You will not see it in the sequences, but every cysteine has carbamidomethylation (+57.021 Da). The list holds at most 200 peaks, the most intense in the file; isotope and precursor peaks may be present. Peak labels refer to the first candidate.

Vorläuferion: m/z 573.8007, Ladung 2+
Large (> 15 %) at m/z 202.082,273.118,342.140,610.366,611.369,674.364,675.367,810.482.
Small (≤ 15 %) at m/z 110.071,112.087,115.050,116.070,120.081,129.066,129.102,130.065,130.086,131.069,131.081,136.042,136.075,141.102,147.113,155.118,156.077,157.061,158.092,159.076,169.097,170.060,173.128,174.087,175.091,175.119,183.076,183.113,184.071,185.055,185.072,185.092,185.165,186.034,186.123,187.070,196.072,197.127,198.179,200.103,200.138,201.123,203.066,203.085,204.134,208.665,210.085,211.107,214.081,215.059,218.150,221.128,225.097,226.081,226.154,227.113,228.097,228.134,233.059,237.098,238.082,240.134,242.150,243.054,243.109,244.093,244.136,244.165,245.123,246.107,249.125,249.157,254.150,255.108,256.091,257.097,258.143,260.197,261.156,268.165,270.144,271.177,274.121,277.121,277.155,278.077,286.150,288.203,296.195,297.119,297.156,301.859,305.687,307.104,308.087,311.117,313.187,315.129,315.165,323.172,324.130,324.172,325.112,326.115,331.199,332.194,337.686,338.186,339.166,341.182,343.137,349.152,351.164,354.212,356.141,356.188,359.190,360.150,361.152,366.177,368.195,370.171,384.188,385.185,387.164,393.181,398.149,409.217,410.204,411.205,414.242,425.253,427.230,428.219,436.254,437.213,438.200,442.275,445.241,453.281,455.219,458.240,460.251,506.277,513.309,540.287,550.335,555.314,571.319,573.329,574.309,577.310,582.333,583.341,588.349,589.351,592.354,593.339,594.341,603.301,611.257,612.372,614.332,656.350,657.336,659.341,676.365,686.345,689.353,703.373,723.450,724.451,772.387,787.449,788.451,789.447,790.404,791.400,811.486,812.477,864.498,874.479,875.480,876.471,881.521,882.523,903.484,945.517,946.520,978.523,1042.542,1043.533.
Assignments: 112.087 is Imm-R-NH3, 131.081 is SA-CO internal, 141.102 is PA-CO internal, 158.092 is y1-NH3, 159.076 is SA internal, 169.097 is PA internal, 173.128 is SI-CO internal, 174.087 is a2, 175.091 is a2+i, 175.119 is y1, 183.113 is SI-H2O internal, 184.071 is b2-H2O, 185.055 is b2-NH3, 185.072 is b2-H2O+i, 201.123 is SI internal, 202.082 is b2, 203.085 is b2+i, 228.097 is SAS-H2O internal, 240.134 is PAA internal, 245.123 is a3, 246.107 is SAS internal, 255.108 is b3-H2O, 256.091 is b3-NH3, 257.097 is b3-NH3+i, 271.177 is y2-NH3, 273.118 is b3, 274.121 is b3+i, 288.203 is y2, 305.687 is y6-CH4SO(2+), 337.686 is y6(2+), 338.186 is y6(2+)+i, 342.140 is b4-H2O, 359.190 is SASI internal, 360.150 is b4, 361.152 is b4+i, 442.275 is y4-CH4SO, 455.219 is b5-H2O, 506.277 is y4, 577.310 is y5, 610.366 is y6-CH4SO, 611.369 is y6-CH4SO+i, 612.372 is y6-CH4SO+2i, 657.336 is y6-NH3, 674.364 is y6, 675.367 is y6+i, 676.365 is y6+2i, 723.450 is y7-CH4SO, 724.451 is y7-CH4SO+i, 787.449 is y7, 788.451 is y7+i, 789.447 is y7+2i, 810.482 is y8-CH4SO, 811.486 is y8-CH4SO+i, 874.479 is y8, 875.480 is y8+i, 881.521 is y9-CH4SO, 882.523 is y9-CH4SO+i, 945.517 is y9, 946.520 is y9+i
Peptide candidates:
1) NSASIPAAM(+15.99)LR 0.99
Mods: oxidation on M9
Elemental formula: C47H83N15O16S
Monoisotopic mass: 1145.5863 Da
Share of listed intensity explained: 68%
Bond coverage: 8 of 10
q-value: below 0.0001
Neutral mass: 1145.587 Da
Stretches of unproven order: N1-S2, A8-M9

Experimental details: Digested with trypsin. The fragmentation method was HCD, and the measurements were made on Q Exactive.